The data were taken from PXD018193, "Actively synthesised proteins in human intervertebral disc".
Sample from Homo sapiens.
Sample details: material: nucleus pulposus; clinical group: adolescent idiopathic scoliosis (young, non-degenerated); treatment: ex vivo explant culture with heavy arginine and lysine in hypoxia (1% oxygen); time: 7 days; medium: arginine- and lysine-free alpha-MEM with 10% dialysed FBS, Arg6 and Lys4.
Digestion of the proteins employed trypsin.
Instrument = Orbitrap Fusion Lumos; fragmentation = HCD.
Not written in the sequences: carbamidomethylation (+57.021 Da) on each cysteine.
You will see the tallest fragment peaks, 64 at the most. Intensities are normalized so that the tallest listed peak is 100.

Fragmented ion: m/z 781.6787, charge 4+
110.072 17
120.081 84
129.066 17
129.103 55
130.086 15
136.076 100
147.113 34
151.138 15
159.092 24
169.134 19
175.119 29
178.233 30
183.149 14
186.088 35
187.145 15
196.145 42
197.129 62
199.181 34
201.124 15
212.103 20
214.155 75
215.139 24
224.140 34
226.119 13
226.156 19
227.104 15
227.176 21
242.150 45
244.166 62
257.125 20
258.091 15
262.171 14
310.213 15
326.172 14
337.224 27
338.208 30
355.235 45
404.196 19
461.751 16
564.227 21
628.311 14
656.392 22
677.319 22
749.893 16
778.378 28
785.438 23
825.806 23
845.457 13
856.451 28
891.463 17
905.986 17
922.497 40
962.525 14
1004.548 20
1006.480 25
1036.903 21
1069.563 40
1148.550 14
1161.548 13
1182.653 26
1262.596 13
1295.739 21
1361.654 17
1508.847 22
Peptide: QLLLTADDR[Label:13C(6)]VNPCIGGVILFHETLYQK[Label:2H(4)] (high)
Modified residues: a heavy SILAC label on R9 and a SILAC label on K27
Intensity explained: 55%
Species: Homo sapiens
Measured neutral mass: 3122.686 Da
Annotated peaks: {"imm(H)": 110.072, "imm(F)": 120.081, "imm(Y)": 136.076, "y1": 151.138, "int. LT-CO": 187.145, "int. LT-H2O": 197.129, "int. LL-CO": 199.181, "int. NP": 212.103, "a2": 214.155, "int. LT": 215.139, "b2-H2O": 224.140, "int. LL": 227.176, "b2": 242.150, "int. PC": 258.091, "y2-NH3": 262.171, "b3-H2O": 337.224, "b3-NH3": 338.208, "b3": 355.235, "y7(2+)": 461.751, "y5": 656.392, "y6": 785.438, "b16-H2O(2+)": 856.451, "b17-H2O(2+)": 905.986, "y7": 922.497, "b18-H2O(2+)": 962.525, "y8": 1069.563, "y9": 1182.653, "y10": 1295.739, "y13": 1508.847}